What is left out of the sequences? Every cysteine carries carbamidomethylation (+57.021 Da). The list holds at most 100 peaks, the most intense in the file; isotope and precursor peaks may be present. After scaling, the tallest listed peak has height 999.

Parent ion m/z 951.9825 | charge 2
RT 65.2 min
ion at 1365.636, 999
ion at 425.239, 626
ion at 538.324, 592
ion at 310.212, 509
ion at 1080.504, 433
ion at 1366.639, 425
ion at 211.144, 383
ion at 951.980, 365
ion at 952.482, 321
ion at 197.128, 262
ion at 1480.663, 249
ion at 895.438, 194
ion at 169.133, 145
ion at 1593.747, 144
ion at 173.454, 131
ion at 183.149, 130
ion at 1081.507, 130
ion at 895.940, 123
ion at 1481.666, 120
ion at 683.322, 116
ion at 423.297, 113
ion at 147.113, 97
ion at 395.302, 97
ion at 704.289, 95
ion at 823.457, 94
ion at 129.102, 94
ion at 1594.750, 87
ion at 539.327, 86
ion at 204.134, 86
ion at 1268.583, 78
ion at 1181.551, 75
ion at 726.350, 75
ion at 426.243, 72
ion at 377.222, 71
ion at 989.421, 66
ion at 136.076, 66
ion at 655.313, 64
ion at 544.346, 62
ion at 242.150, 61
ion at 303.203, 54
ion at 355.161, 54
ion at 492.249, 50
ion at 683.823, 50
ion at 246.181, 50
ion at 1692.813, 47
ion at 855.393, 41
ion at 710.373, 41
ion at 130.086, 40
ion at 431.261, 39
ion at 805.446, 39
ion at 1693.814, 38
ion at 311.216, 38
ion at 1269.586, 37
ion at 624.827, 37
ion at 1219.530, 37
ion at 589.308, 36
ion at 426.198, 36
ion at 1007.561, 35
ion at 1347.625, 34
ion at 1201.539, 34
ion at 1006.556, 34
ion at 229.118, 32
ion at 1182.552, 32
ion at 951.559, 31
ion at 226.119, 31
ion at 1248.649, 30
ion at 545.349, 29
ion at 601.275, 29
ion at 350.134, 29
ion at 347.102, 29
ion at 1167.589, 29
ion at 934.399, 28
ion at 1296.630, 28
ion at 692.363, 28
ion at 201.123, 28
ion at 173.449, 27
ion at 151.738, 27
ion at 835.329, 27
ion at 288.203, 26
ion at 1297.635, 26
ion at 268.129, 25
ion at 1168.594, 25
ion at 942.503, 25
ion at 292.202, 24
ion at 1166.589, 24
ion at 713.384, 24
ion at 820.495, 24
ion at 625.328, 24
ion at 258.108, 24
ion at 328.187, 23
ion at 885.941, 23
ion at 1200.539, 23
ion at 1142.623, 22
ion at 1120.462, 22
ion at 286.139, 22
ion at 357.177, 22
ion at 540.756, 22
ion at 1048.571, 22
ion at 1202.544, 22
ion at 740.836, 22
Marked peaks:
y1-H2O 129.102
y1-NH3 130.086
immonium Y 136.076
y1 147.113
internal-PV-CO 169.133
a2 183.149
internal-PV 197.128
b2 211.144
internal-PQ 226.119
y2 246.181
internal-QE 258.108
internal-PST-H2O 268.129
internal-PST 286.139
b3-H2O 292.202
b3 310.212
b3 M+1 311.216
internal-VLD 328.187
internal-AYD 350.134
internal-PQE 355.161
y3 377.222
a4 395.302
b4 423.297
internal-PVLD 425.239
internal-PQEA 426.198
internal-PVLD M+1 426.243
y4 492.249
b5 538.324
b5 M+1 539.327
y9++ 540.756
y5 655.313
y12++ 683.322
y12++ M+1 683.823
internal-PQEAYD 704.289
y6 726.350
y13++ 740.836
b8-H2O 805.446
b8 823.457
y7 855.393
y16++ 895.438
y16++ M+1 895.940
parent++ 951.980
parent++ M+1 952.482
b10 1048.571
y9 1080.504
y9 M+1 1081.507
y10 1181.551
y10 M+1 1182.552
b12 1248.649
y11 1268.583
y11 M+1 1269.586
y12-H2O 1347.625
y12 1365.636
y12 M+1 1366.639
y13 1480.663
y13 M+1 1481.666
y14 1593.747
y14 M+1 1594.750
y15 1692.813
y15 M+1 1693.814
Best candidate: IPVLDPSTPQEAYDMVK [high, 99%]
Mass error: +3.1 ppm
Cleavages seen: 15 of 16
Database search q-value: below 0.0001
Neutral mass: 1901.950 Da
Residues the ladder does not order: P9-Q10
Probable second peptide in the scan: LDQEKVDDEQLQLECGEYILQVGK (3+), giving y2 204.134, b2 229.118, y3 303.203, b3 357.177, y4 431.261, y5 544.346, b6 713.384, y7 820.495, y9 1006.556, y10 1166.589, b10 1200.539

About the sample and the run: The study covers Sulfurospirillum multivorans and Sulfurospirillum cavolei NBRC 109482. Enzymatic digestion was performed using trypsin. Spectra were recorded on Orbitrap Fusion using HCD fragmentation.